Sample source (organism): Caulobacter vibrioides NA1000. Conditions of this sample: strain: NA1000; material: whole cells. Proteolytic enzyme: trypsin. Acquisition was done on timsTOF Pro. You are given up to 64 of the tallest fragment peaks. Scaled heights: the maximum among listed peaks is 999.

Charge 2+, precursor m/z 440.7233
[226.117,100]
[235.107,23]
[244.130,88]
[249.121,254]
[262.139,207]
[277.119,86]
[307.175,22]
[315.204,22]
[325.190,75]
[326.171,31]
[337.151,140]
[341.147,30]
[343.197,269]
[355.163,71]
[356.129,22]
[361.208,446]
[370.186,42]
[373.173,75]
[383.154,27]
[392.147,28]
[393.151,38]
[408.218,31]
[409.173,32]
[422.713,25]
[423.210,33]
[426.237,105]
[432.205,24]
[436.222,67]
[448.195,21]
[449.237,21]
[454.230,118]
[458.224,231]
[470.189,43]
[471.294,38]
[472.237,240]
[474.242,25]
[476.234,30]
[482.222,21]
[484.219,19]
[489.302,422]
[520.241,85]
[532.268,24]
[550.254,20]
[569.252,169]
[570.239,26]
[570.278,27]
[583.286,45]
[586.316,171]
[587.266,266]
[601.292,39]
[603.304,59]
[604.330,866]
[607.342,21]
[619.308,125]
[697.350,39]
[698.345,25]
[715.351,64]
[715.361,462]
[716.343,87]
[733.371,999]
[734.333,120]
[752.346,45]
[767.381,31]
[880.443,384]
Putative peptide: FEDKVDK [99%]
Calculated monoisotopic mass: 879.4338 Da | Precursor error: -2.0 ppm | Matched intensity: 74% | Backbone bonds with an ion: 6 of 6 | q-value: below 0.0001 | Source protein: DNA-directed RNA polymerase subunit beta (rpoB, B8GZW7) | Neutral mass: 879.432 Da
Annotated peaks: 262.139 y2+, 361.208 y3+, 489.302 y4+, 604.330 y5+, 733.371 y6+, 277.119 b2+, 392.147 b3+, 520.241 b4+, 619.308 b5+, 734.333 b6+, 244.130 y2-H2O+, 343.197 y3-H2O+, 471.294 y4-H2O+, 586.316 y5-H2O+, 715.361 y6-H2O+, 716.343 y6-NH3+, 601.292 b5-H2O+, 249.121 a2+, 432.205 precursor-NH3++, 880.443 precursor+, 355.163 internal EDK-H2O, 373.173 internal EDK, 458.224 internal DKVD, 472.237 internal EDKV